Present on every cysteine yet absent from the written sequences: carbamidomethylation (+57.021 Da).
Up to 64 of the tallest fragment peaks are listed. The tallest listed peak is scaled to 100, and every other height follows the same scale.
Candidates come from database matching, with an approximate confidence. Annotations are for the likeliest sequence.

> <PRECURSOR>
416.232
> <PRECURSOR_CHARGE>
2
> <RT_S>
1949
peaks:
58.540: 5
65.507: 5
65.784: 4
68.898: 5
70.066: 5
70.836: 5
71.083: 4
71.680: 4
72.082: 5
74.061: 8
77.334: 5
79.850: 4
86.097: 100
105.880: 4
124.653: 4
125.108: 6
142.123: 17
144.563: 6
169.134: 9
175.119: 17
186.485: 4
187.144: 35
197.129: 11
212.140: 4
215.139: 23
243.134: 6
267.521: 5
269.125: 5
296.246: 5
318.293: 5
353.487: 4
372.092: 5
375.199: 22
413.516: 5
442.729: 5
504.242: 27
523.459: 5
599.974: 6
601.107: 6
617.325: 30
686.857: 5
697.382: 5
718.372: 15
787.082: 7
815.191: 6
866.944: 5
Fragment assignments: T immonium (74.061); L/I immonium (86.097); y1 (175.119); a2 (187.144); b2-H2O (197.129); b2 (215.139); internal LE (243.134); y3 (375.199); y4 (504.242); y5 (617.325); y6 (718.372)
Proposed sequence: LTLEAER
Confidence: high, 98%
Runners-up: none close
Modifications: none | Monoisotopic mass: 830.4498 Da | Intensity explained: 61% | Organism: Dicentrarchus labrax | Precursor neutral mass: 830.449 Da | Order not fixed by the main ion series: A5-E6

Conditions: Sample source (organism): Dicentrarchus labrax. Recorded for this sample: material: liver; time: 85 days of feeding. Proteins were cut into peptides with trypsin. MS instrument: Q Exactive.